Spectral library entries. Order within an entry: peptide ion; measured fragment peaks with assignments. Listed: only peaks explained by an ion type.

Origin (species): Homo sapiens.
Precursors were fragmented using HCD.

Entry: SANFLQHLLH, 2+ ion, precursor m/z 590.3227
#1 110.073 = 4861 <Imm-H>
#2 120.082 = 4092 <Imm-F>
#3 131.083 = 6533 <a2>
#4 156.077 = 10000 <y1>
#5 159.077 = 1725 <b2>
#6 234.125 = 1826 <internal NF-CO>
#7 262.120 = 1500 <internal NF>
#8 269.162 = 4036 <y2>
#9 273.120 = 4077 <b3>
#10 379.209 = 1919 <internal LQH>
#11 382.246 = 941 <y3>
#12 511.285 = 1404 <y8 2+>
#13 511.786 = 1639 <y8 2+ isotope>
#14 519.306 = 4199 <y4>
#15 647.361 = 3936 <y5>
#16 760.451 = 5884 <y6>
#17 907.512 = 1571 <y7>
#18 911.478 = 1595 <b8>
Match confidence: secure, 99%

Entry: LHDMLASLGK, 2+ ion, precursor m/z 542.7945
#1 110.072 = 5137 <Imm-H>
#2 129.103 = 2551 <y1-H2O>
#3 130.087 = 1356 <y1-NH3>
#4 147.113 = 1880 <y1>
#5 186.124 = 1069 <y2-H2O>
#6 204.135 = 4514 <y2>
#7 223.156 = 2986 <a2>
#8 247.075 = 699 <internal DM>
#9 251.151 = 8262 <b2>
#10 253.093 = 1844 <internal HD>
#11 317.219 = 1747 <y3>
#12 348.167 = 434 <b3-H2O>
#13 360.159 = 1061 <internal DML>
#14 366.178 = 2177 <b3>
#15 384.134 = 448 <internal HDM>
#16 404.251 = 2083 <y4>
#17 431.197 = 666 <internal DMLA>
#18 475.288 = 1686 <y5>
#19 486.253 = 10000 <y9 2+>
#20 497.218 = 1208 <b4>
#21 588.372 = 1220 <y6>
#22 610.304 = 726 <b5>
#23 681.339 = 629 <b6>
#24 719.413 = 2345 <y7>
#25 750.361 = 1169 <b7-H2O>
#26 768.372 = 906 <b7>
#27 834.440 = 7476 <y8>
#28 971.499 = 512 <y9>
Match confidence: secure, 99%

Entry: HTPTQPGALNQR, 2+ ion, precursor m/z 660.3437
#1 110.071 = 2688 <Imm-H>
#2 175.119 = 663 <y1>
#3 199.107 = 461 <internal TP>
#4 211.119 = 1838 <a2>
#5 221.103 = 391 <b2-H2O>
#6 239.114 = 6143 <b2>
#7 242.150 = 620 <internal GAL>
#8 651.338 = 1826 <p-H2O 2+>
#9 658.357 = 406 <y6>
#10 738.389 = 751 <y7-NH3>
#11 755.415 = 4697 <y7>
#12 883.473 = 451 <y8>
#13 984.520 = 627 <y9>
#14 1064.554 = 536 <y10-NH3>
#15 1081.573 = 10000 <y10>
#16 1182.617 = 625 <y11>
Match confidence: secure, 99%